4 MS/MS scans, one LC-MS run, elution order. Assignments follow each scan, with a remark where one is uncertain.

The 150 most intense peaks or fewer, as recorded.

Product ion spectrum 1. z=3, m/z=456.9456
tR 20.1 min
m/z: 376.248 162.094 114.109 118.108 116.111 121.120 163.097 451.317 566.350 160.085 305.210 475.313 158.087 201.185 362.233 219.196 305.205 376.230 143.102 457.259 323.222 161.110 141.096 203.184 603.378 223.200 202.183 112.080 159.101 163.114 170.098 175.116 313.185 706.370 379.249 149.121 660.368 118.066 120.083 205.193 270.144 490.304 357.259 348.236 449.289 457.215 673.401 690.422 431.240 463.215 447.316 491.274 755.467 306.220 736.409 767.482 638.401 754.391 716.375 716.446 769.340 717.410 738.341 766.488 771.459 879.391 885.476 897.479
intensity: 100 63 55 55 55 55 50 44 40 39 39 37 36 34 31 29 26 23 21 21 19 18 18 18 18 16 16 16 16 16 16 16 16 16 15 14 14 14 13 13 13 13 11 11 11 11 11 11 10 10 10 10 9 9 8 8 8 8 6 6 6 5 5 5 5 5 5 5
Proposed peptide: (+304.21)-AVQSLDK(+304.21) (very likely, 85%); or anything else (long shot, 15%)
Theoretical neutral mass: 1367.8234 Da; Precursor mass error: -6.1 ppm; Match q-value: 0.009
Fragment ions:
114.109 → tag reporter
116.111 → tag reporter
118.108 → tag reporter
121.120 → tag reporter
305.210 → tag ion
376.248 → b1
447.316 → a2
451.317 → y1
475.313 → b2
566.350 → y2
603.378 → b3
690.422 → b4

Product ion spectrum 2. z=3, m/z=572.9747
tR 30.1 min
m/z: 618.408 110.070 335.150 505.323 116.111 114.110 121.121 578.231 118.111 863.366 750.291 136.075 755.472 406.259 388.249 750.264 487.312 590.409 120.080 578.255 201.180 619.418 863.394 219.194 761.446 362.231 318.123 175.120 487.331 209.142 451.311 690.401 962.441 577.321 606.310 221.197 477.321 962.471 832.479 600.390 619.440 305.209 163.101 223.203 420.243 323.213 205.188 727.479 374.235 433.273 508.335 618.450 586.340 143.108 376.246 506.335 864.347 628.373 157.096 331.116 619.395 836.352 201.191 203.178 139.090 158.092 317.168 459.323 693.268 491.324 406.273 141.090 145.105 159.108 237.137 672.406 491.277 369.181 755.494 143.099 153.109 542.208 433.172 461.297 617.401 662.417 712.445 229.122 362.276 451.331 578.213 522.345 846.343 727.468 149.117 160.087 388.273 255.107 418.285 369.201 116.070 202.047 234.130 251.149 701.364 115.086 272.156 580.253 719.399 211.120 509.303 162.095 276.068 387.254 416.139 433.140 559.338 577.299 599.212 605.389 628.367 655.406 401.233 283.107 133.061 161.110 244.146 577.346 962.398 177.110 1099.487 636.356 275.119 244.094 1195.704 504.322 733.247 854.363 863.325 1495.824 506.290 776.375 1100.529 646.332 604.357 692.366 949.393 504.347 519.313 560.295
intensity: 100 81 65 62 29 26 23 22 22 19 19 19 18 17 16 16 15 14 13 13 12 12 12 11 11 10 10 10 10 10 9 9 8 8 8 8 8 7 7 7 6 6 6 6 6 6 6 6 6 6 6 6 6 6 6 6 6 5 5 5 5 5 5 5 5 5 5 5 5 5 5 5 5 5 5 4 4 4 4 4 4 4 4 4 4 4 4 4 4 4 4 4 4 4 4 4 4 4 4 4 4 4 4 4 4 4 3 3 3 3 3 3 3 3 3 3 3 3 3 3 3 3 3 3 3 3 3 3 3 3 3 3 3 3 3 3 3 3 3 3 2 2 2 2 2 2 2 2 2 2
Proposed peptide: (+304.21)-TVLHVLGDGADC(+57.02)R (near certain, 98%)
Theoretical neutral mass: 1715.8932 Da; Precursor mass error: +5.3 ppm; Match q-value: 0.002
Fragment ions:
110.070 → Imm-H
114.110 → tag reporter
116.111 → tag reporter
118.111 → tag reporter
121.121 → tag reporter
158.092 → y1-NH3
175.120 → y1
209.142 → HV-CO internal
237.137 → HV internal
244.094 → DGA internal
251.149 → LH internal
318.123 → y2-NH3
335.150 → y2
406.259 → b1
487.312 → b2-H2O
505.323 → b2
578.231 → y5
590.409 → a3
618.408 → b3
693.268 → y6
727.479 → a4
733.247 → y7-NH3
750.291 → y7
755.472 → b4
846.343 → y8-NH3
863.366 → y8
962.441 → y9
1099.487 → y10

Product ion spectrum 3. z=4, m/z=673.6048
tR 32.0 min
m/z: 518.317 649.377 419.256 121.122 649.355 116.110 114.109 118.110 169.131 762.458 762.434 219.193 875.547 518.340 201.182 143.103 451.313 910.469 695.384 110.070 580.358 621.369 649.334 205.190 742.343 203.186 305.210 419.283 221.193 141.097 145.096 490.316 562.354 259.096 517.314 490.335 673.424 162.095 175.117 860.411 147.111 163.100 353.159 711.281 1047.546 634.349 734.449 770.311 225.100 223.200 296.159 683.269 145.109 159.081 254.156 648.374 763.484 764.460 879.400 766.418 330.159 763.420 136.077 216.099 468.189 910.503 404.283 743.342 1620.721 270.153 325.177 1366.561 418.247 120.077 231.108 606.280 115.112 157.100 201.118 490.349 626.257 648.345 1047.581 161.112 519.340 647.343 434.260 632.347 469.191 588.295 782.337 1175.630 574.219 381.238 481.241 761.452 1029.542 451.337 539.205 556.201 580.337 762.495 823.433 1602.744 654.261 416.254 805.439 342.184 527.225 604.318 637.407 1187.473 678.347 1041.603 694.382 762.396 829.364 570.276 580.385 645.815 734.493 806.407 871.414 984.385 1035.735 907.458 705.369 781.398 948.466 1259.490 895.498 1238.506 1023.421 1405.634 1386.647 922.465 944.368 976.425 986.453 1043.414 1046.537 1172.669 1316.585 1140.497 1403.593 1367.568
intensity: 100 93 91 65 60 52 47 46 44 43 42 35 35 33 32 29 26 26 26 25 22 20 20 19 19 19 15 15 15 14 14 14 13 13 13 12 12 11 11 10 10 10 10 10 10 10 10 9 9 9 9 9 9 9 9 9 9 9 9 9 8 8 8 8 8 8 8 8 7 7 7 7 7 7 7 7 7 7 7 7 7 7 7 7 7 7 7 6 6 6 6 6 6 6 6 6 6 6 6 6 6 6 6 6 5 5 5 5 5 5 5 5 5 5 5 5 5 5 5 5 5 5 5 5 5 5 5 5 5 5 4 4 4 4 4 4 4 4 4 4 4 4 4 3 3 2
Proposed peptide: no peptide assigned

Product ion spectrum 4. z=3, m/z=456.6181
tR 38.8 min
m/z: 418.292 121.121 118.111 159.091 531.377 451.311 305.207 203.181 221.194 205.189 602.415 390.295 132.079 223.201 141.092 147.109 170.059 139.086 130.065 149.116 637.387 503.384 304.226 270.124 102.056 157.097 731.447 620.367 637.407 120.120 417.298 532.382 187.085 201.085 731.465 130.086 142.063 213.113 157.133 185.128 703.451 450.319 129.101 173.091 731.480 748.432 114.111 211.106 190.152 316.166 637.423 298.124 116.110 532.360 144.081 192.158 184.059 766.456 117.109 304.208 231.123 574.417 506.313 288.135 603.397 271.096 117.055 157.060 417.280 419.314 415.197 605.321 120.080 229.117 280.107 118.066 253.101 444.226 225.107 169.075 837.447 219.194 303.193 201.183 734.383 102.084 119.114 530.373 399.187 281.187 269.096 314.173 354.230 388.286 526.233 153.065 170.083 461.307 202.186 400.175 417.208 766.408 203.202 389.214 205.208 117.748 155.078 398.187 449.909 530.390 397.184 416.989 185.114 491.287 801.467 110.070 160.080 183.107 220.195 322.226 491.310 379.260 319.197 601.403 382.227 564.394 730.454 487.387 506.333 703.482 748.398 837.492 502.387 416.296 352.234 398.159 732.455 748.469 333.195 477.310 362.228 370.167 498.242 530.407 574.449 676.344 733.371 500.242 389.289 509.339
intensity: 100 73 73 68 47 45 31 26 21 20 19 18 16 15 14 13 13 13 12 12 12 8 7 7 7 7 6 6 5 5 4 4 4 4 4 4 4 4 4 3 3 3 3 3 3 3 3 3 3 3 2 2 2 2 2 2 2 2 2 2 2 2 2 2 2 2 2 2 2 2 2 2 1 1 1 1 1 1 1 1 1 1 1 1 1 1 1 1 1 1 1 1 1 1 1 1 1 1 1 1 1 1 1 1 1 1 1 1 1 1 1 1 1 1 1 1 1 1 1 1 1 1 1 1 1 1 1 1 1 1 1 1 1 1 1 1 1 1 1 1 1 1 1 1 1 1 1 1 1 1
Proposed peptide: no peptide assigned

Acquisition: Organism: Felis catus. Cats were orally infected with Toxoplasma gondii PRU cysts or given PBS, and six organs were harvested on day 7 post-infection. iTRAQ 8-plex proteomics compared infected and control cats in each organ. Proteins were proteolysed with trypsin. Spectra from TripleTOF 5600.